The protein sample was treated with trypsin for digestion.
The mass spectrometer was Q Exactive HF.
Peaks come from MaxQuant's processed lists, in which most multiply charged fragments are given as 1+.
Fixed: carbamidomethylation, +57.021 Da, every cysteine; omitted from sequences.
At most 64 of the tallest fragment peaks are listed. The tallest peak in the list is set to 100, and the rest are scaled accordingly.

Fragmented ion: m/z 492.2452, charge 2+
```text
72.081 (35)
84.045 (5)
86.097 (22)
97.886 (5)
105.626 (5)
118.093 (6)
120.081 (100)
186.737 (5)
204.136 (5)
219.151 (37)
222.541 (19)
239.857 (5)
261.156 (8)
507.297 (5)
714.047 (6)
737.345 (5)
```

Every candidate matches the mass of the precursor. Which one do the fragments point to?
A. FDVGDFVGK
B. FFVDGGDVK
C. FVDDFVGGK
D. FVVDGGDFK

C, i.e. FVDDFVGGK.

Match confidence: 99%
Ions assigned:
  72.081 V immonium
  120.081 F immonium
  204.136 y2
  219.151 a2
  261.156 y3
  507.297 y5
  737.345 y7